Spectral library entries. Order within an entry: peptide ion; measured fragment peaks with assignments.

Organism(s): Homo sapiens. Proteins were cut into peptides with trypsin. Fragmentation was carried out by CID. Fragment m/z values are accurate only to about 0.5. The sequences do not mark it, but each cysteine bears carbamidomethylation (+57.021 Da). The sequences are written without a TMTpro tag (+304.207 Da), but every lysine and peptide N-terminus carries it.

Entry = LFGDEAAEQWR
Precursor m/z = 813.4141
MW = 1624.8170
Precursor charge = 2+
# m/z;intensidad;asignación
390.32;50;a1
418.31;166;b1
489.26;120;y3
524.86;56;
525.34;529;
525.91;166;
565.37;59;b2
584.29;38;
617.37;52;
644.32;64;
674.89;48;
689.44;43;y5
698.85;437;
718.40;55;
730.63;45;
735.96;41;
736.55;999;
737.37;354;
737.90;38;
738.40;41;
760.44;133;y6
768.93;54;
769.35;432;
769.80;781;
785.63;65;
791.40;43;
795.47;78;
804.42;84;precursor-H2O++
824.40;66;
824.95;50;
866.45;86;b5
889.45;346;y7
890.43;59;y7 isotope
937.54;84;b6
966.04;125;
966.60;55;
1004.43;47;y8
1008.56;60;b7
1043.57;41;y9-H2O
1045.37;39;
1047.54;298;
1048.03;167;
1048.53;38;
1061.48;158;y9
1104.04;268;
1104.55;211;
1105.16;56;
1137.54;139;b8
1158.51;67;
1208.57;310;y10
1209.51;67;y10 isotope
1257.51;44;
1265.63;69;b9
1389.67;77;
1396.63;51;
1464.70;60;
1465.65;131;
1466.70;93;
1467.75;73;
1468.71;124;
1469.65;186;
1470.65;244;
1471.69;217;
1472.67;50;
Confidence in the match: secure

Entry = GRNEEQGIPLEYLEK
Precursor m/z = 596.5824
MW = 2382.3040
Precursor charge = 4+
# m/z;intensidad;asignación
243.11;20;
249.20;13;
277.15;13;
281.72;30;
290.72;27;
302.25;30;
340.17;38;
347.20;62;
347.71;22;
388.28;27;
406.22;27;
419.79;17;
428.72;54;
429.30;31;
432.22;11;
450.39;22;
451.31;599;y1
451.80;24;
452.31;111;
453.31;14;
503.21;19;
509.84;34;
510.21;75;
510.76;19;
531.83;11;
538.27;68;b7++
538.83;45;
555.95;15;
562.35;60;y2-H2O
563.38;21;
564.23;96;
564.70;247;
565.46;13;
579.40;60;
579.96;16;
580.43;999;y2
581.39;308;y2 isotope
582.33;28;
587.87;24;
588.30;16;
602.13;239;
602.64;119;
613.25;17;
645.36;435;
669.78;24;
691.36;15;
693.48;50;y3
694.38;24;y3 isotope
699.85;45;
700.44;29;
745.41;46;
746.36;21;
764.38;576;
764.89;630;b11++
765.50;195;
845.35;13;
845.91;587;
846.41;661;b12++
846.95;311;
847.62;47;
856.52;12;
902.43;45;
902.96;73;
903.41;30;
Confidence in the match: secure

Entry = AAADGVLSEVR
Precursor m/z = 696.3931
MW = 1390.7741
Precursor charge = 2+
# m/z;intensidad;asignación
274.16;160;y2
321.19;196;
333.22;736;
376.17;384;b1
447.21;138;b2
451.29;333;
452.31;87;
484.26;161;
489.29;105;
500.27;136;b3-H2O
502.26;127;
503.24;160;
505.30;88;
563.28;86;
563.68;81;
565.30;111;
604.25;125;
614.20;94;
615.31;80;
623.30;102;
633.37;649;b4
634.24;184;b4 isotope
636.36;90;
636.87;145;
664.40;326;
665.52;112;
668.37;150;
669.46;117;
674.28;84;
674.83;233;
675.37;181;
676.50;148;
678.40;999;
679.39;259;
682.56;85;
687.35;307;precursor-H2O++
687.81;185;
688.16;83;
689.63;87;
759.41;764;y7
782.83;87;
789.42;119;b6
799.41;153;
800.02;173;
856.38;98;
856.95;102;
874.43;80;y8
902.58;88;b7
920.91;80;
921.54;192;
945.50;133;y9
963.86;117;
965.03;116;
966.49;201;
966.95;150;
1016.54;470;y10
1017.53;111;y10 isotope
1118.61;205;b9
1119.58;112;b9 isotope
1232.60;101;
1234.68;115;
1235.65;86;
1236.67;297;
1237.65;296;
Confidence in the match: secure

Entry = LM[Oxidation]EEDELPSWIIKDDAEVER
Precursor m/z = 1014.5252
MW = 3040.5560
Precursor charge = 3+
# m/z;intensidad;asignación
603.32;160;y5
718.34;120;y6
745.43;129;
833.49;47;y7
874.46;64;
890.14;45;
890.76;78;
910.39;96;a5
910.79;227;
911.32;156;
931.51;118;y13++
931.99;52;
938.47;71;b5
988.09;102;y14++
992.76;58;
993.17;868;
993.62;999;
994.36;54;
994.70;60;
996.45;74;
996.93;60;
997.45;45;
1002.90;36;
1052.51;65;y15++
1053.06;40;
1067.51;56;b6
1105.53;37;
1110.00;35;y16++
1116.60;54;
1130.59;40;
1131.10;45;
1162.56;78;
1163.09;57;
1169.57;112;
1170.12;170;
1170.61;83;
1180.55;100;b7
1188.10;50;
1188.56;45;
1220.15;88;b15++
1220.64;78;
1265.69;53;y8
1280.60;36;
1284.60;101;
1312.63;60;y19++
1320.12;36;b17++
1369.68;35;b18++
1378.74;43;y9
1409.65;55;
1410.22;42;
1411.13;63;
1411.71;73;
1412.18;68;
1412.66;52;
1434.20;63;b19++
1441.20;54;
1441.70;37;
1442.18;40;
1442.71;46;
1443.21;93;
1443.68;95;
1444.21;113;
1444.66;62;
1861.97;37;y13
Confidence in the match: secure